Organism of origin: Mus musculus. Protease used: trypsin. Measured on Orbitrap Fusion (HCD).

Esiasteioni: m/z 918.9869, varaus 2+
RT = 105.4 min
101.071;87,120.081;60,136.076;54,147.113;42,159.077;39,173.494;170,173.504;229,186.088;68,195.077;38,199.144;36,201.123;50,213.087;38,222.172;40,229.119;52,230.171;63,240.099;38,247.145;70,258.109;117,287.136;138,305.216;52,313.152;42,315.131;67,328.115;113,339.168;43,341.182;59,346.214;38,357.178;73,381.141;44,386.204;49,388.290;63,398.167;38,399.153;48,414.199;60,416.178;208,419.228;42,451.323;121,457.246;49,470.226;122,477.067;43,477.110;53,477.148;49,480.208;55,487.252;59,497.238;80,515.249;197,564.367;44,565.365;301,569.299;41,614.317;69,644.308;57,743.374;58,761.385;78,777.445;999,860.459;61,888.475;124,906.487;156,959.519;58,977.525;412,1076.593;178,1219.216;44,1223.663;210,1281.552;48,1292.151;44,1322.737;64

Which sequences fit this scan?
1. TGQEVVFVAEPDNK[TMTpro] 99%

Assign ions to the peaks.
- 101.071: immonium Q
- 120.081: immonium F
- 159.077: b2
- 186.088: int. GQ
- 199.144: int. VV
- 201.123: int. EV-CO
- 213.087: int. PD
- 229.119: int. EV
- 240.099: int. QE-H2O
- 247.145: int. VF
- 258.109: int. QE
- 287.136: b3
- 305.216: intact tag
- 315.131: int. GQE
- 339.168: int. QEV-H2O
- 346.214: int. VVF
- 357.178: int. QEV
- 398.167: b4-H2O
- 399.153: b4-NH3
- 414.199: int. GQEV
- 416.178: b4
- 451.323: y1
- 487.252: a5
- 497.238: b5-H2O
- 515.249: b5
- 565.365: y2
- 614.317: b6
- 743.374: b7-H2O
- 761.385: b7
- 777.445: y4
- 860.459: b8
- 888.475: y5-H2O
- 906.487: y5
- 959.519: y6-H2O
- 977.525: y6
- 1076.593: y7
- 1223.663: y8
- 1322.737: y9

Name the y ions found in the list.
y1, y2, y4, y5, y6, y7, y8 and y9.

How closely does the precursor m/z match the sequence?
The m/z calculates to 918.9868, so the error is +0.1 ppm.

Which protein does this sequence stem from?
Dolichyl-diphosphooligosaccharide--protein glycosyltransferase subunit 2 (Rpn2, Q9DBG6), residues 443 to 456.

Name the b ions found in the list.
b2, b3, b4, b5, b6, b7 and b8.